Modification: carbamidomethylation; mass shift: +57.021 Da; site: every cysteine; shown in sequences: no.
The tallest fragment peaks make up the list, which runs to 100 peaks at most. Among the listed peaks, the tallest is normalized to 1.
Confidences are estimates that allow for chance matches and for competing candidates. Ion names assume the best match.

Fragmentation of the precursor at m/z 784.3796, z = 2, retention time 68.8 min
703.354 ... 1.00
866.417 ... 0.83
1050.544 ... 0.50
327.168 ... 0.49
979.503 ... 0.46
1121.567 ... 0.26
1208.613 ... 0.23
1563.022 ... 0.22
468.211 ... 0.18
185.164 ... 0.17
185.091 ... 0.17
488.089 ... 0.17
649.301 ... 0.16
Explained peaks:
* 703.354 = y6
* 866.417 = y7
* 979.503 = y8
* 1050.544 = y9
* 1121.567 = y10
* 1208.613 = y11
* 185.091 = PS internal
* 327.168 = PSAA internal
Putative IDs:
1. FDPSAAIYPWTSGR	very likely
Calculated monoisotopic mass: 1566.7467 Da; Bonds covered: 6 of 13; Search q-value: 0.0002; Species: Aspergillus oryzae; Measured neutral mass: 1566.745 Da

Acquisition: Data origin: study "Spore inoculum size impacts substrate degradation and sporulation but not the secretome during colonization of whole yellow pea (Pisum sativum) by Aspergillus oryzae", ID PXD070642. Organisms in this study: Lathyrus oleraceus and Aspergillus oryzae RIB40. Conditions of this sample: material: aqueous extract of colonized pea; time: 7 days; medium: whole yellow pea (solid-state fermentation). Digestion was done with trypsin. Run on Orbitrap Exploris 480.